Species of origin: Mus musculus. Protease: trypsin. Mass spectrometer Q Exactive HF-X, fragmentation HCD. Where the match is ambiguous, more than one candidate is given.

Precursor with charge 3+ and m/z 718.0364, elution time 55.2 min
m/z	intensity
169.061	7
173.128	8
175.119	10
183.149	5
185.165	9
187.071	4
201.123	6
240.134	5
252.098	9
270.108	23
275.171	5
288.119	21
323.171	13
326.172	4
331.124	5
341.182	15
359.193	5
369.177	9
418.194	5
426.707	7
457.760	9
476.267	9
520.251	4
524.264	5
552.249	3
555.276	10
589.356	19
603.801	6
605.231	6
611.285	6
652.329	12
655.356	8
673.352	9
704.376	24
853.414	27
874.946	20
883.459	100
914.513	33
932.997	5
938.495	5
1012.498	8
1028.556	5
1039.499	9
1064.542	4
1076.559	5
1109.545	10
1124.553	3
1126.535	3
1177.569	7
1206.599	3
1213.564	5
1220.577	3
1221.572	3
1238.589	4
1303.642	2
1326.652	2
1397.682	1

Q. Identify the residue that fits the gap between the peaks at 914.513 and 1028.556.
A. The interval measures 114.043 and matches asparagine (N), residue mass 114.043.

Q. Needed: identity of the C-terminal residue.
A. The residue is arginine (R).

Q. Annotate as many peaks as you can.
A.
175.12  y1
476.27  y4
704.38  y6
914.51  y8
457.76  y8^2
1028.56  y9
883.46  y15^2
933.00  y16^2
187.07  b2
288.12  b3
1124.55  b10
1238.59  b11
874.95  y15-17^2
169.06  b2-18
270.11  b3-18
369.18  b4-18
1220.58  b11-18
1221.57  b11-17
611.29  b11-17^2
173.13  internal TV-28
201.12  internal TV
326.17  internal PLD

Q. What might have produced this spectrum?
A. EGTVPQRQNNNPLDLAVMR [0.99]

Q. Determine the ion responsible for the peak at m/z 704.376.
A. At m/z 704.376: y6, corresponding to the last 6 residues (DLAVMR), charge 1+.

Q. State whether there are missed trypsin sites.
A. 1 left uncut: after R7.

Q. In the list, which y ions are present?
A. y1, y4, y6, y8, y9, y15 and y16.